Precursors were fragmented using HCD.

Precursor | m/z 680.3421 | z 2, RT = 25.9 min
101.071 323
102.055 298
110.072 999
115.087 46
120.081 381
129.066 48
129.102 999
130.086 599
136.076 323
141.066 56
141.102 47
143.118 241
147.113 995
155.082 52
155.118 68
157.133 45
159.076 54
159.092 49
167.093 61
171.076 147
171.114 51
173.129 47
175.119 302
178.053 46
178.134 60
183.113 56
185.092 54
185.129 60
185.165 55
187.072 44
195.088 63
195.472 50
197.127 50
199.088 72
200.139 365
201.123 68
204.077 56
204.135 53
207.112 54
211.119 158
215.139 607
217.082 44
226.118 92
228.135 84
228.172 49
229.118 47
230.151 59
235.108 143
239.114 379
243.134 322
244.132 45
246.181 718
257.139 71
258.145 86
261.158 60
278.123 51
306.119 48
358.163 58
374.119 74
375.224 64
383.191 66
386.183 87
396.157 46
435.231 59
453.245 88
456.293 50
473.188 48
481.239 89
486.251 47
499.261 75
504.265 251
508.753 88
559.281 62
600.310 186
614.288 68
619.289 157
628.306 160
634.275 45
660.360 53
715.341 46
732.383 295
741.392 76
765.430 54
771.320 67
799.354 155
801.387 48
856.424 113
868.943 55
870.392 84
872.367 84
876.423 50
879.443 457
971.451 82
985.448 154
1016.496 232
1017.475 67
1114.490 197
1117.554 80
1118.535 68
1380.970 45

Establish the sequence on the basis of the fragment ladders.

For precursor m/z 680.3421 and charge 2+: neutral mass 1358.670 Da.

The y series goes from the C-terminus, and its starting value is water plus a proton (19.018):
y1 147.113: +128.095 = K
y2 246.181: +99.068 = V
y3 375.224: +129.043 = E
y4 504.265: +129.041 = E
y5 619.289: +115.024 = D
y6 732.383: +113.094 = L/I
y7 879.443: +147.060 = F
y8 1016.496: +137.053 = H
y9 1117.554: +101.058 = T
Mass difference, last y ion to MH+: 242.12 = a gap, perhaps E + L/I, or K + N

Stepping through the b ions from the N-terminus, beginning from a proton (1.007):
b2 243.134: +242.127 = a gap, perhaps E + L/I, or K + N
b4 481.239: +238.105 = a gap, perhaps H + T
b5 628.306: +147.067 = F
b6 741.392: +113.086 = L/I
b7 856.424: +115.032 = D
b8 985.448: +129.024 = E
b9 1114.490: +129.042 = E
How far from the last b ion to MH+ minus water? 227.18 = a gap, perhaps K + V

Combined: [242.127 Da]THFLDEEVK. These steps give only the mass of each gap. Any L could be I.

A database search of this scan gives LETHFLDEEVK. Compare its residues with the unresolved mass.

- LE: calculated 242.127, observed 242.127
Whole peptide: calculated 1358.672 Da, measured 1358.670.

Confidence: high
Peak labels: 102.055 (Imm-E), 110.072 (Imm-H), 120.081 (Imm-F), 129.102 (y1-H2O), 130.086 (y1-NH3), 147.113 (y1), 201.123 (int. LD-CO), 211.119 (int. TH-CO), 215.139 (a2), 228.172 (y2-H2O), 229.118 (int. LD), 239.114 (int. TH), 243.134 (b2), 246.181 (y2), 261.158 (int. FL), 374.119 (int. DEE), 375.224 (y3), 386.183 (int. THF), 453.245 (a4), 473.188 (int. DEEV), 481.239 (b4), 486.251 (y4-H2O), 504.265 (y4), 508.753 (y8++), 559.281 (y9++), 600.310 (a5), 619.289 (y5), 628.306 (b5), 715.341 (y6-NH3), 732.383 (y6), 741.392 (b6), 856.424 (b7), 879.443 (y7), 985.448 (b8), 1016.496 (y8), 1114.490 (b9), 1117.554 (y9)